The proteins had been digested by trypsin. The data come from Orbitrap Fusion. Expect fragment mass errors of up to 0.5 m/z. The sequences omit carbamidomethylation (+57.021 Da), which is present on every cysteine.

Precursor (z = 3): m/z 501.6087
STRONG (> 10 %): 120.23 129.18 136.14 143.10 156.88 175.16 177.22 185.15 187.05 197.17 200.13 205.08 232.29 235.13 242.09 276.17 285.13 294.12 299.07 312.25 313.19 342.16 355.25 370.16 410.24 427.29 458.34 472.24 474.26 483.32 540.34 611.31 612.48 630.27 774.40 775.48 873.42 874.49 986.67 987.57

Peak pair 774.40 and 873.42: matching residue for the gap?
Delta = 99.02; match: valine (V) (residue mass 99.07).

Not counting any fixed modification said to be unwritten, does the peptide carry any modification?
No, none.

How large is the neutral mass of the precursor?
1501.804 Da. Working: subtract the proton mass 1.00728 from the m/z, then multiply by 3.

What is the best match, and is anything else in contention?
FGAAGLLVYALDHR - 99%

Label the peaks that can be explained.
120.23	immonium F
136.14	immonium Y
156.88	y2(2+)
175.16	y1
177.22	a2
187.05	b2-18
205.08	b2
276.17	b3
294.12	y2-18
312.25	y2
410.24	y3-17 or y11(3+)
427.29	y3
540.34	y4
611.31	y5
612.48	y5+i
630.27	b7
774.40	y6
775.48	y6+i
873.42	y7
874.49	y7+i
986.67	y8

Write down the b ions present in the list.
b2, b3 and b7.

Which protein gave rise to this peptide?
Monoacylglycerol lipase (MSMEG_0220, A0QNZ7), residues 54 to 67.

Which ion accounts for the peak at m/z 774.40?
mz=774.40; ion=y6; description=the last 6 residues (YALDHR), charge 1+

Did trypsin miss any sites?
No missed sites.